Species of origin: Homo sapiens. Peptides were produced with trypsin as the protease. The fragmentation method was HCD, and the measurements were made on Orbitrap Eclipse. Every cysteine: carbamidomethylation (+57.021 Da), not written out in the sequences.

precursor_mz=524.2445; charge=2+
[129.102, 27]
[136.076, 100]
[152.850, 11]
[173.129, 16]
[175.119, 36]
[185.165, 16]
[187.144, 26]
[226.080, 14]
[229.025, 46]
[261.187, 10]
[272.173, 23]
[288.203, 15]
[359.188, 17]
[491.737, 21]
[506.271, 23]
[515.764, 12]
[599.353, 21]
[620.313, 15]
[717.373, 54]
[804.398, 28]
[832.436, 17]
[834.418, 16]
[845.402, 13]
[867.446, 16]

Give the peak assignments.
175.12 [y1], 272.17 [y2], 506.27 [y4], 620.31 [y5], 717.37 [y6], 359.19 [y6++], 804.40 [y7], 226.08 [b2-H2O]

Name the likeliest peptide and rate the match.
ENSPNSFPR
Est. probability: 99%

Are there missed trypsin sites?
None.

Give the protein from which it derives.
RAB11-binding protein RELCH (RELCH, Q9P260), residues 451 to 459.

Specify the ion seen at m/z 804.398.
That's y7 at m/z 804.398, in other words the last 7 residues (SPNSFPR), charge 1+.

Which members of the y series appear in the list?
y1, y2, y4, y5, y6 and y7.